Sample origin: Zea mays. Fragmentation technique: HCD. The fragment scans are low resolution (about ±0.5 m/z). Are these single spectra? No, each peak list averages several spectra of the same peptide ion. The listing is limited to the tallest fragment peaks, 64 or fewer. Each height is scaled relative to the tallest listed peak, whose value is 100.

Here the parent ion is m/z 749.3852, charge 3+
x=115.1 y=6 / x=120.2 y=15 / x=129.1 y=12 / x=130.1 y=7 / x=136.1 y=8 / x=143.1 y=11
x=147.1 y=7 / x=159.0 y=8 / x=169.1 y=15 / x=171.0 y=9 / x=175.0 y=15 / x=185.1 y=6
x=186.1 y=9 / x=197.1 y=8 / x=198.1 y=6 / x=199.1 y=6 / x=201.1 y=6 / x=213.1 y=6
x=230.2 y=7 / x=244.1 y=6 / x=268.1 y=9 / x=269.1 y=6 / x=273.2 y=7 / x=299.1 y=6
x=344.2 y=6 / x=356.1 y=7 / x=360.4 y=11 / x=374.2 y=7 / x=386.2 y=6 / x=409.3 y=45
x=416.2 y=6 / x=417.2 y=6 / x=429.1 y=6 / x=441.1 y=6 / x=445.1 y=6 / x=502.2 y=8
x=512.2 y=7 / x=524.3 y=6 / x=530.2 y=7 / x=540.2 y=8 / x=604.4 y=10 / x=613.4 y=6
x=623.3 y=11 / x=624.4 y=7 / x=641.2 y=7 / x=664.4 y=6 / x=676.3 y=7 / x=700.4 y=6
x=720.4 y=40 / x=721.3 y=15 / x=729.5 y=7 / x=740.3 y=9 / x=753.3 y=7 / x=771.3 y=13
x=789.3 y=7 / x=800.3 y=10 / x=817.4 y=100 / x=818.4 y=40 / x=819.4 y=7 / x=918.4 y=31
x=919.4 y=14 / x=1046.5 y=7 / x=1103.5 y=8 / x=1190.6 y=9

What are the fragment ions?
175.0,y1 +R
623.3,y5
720.4,y6 +P
817.4,y7 +P
409.3,y7^2
918.4,y8 +T
1046.5,y9 +Q
1103.5,y10 +G
1190.6,y11 +S
729.5,y14^2 +PVA
143.1,b2 +AA
230.2,b3 +S
159.0,b4^2 +S
374.2,b5 +G
530.2,b7 +GV
789.3,b10 +TSA
800.3,y7-NH3
299.1,b4-H2O
512.2,b7-H2O
700.4,b9-H2O
771.3,b10-H2O
115.1,a2
502.2,a7
136.1,Y immonium
721.3,y6 iso1
818.4,y7 iso1
919.4,y8 iso1

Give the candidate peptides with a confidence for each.
#1 AASSGGVTSAPVASGQTPPSYVVR	near certain, 99%

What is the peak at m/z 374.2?
The peak at m/z 374.2 comes from b5, that is, the first 5 residues (AASSG), charge 1+.

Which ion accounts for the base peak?
m/z 817.4 is due to y7, that is, the last 7 residues (PPSYVVR), charge 1+.